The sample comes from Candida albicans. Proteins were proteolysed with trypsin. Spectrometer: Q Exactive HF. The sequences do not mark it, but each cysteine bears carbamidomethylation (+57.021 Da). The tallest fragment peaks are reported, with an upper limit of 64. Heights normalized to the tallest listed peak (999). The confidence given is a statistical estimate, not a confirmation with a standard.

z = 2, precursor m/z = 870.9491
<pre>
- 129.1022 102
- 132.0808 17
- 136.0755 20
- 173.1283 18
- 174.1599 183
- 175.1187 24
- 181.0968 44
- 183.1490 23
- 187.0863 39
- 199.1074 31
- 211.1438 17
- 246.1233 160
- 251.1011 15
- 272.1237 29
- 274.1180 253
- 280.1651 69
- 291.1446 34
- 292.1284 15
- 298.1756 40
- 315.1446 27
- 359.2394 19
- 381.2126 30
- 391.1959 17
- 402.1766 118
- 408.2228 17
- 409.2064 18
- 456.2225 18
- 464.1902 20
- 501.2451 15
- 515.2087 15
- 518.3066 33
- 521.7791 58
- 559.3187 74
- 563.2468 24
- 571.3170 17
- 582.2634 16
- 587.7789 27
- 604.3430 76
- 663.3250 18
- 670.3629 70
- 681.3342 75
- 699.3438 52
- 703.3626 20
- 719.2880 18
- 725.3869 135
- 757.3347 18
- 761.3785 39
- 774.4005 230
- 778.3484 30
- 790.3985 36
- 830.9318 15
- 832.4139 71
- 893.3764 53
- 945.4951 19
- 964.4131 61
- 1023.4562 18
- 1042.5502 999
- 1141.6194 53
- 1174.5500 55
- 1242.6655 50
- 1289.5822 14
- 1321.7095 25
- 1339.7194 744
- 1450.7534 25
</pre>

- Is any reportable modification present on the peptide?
  Modifications to report: none.

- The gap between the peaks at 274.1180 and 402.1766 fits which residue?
  It works out to 128.0586, which fits glutamine (Q) (residue mass 128.0586).

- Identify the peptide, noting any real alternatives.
  SWQPTVPIASDAELAR
Reliability: firm, 99%
Other possibilities: none found

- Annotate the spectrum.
  175.1187 = y1+, 181.0968 = PT-H2O internal, 183.1490 = PI-CO internal, 199.1074 = PT internal, 211.1438 = PI internal, 246.1233 = a2+, 274.1180 = b2+, 280.1651 = PTV-H2O internal, 298.1756 = PTV internal, 315.1446 = WQ internal, 359.2394 = y3+, 402.1766 = b3+, 521.7791 = y10++, 559.3187 = y5+, 571.3170 = y11++, 582.2634 = b5-H2O+, 670.3629 = y13++, 681.3342 = b6-H2O+, 699.3438 = b6+, 725.3869 = y14-H2O++, 761.3785 = y7+, 832.4139 = y8+, 945.4951 = y9+, 1042.5502 = y10+, 1141.6194 = y11+, 1242.6655 = y12+, 1321.7095 = y13-H2O+, 1339.7194 = y13+, 1450.7534 = y14-NH3+
Probable co-eluting peptide: GVDYQPGGSSELEDPLADTNVCER, 3+, precursor 870.05. Ions: 272.1237 = b3+, 464.1902 = y3+, 563.2468 = b5+, 778.3484 = y6+, 893.3764 = y7+, 964.4131 = y8+, 1174.5500 = y10+, 1289.5822 = y11+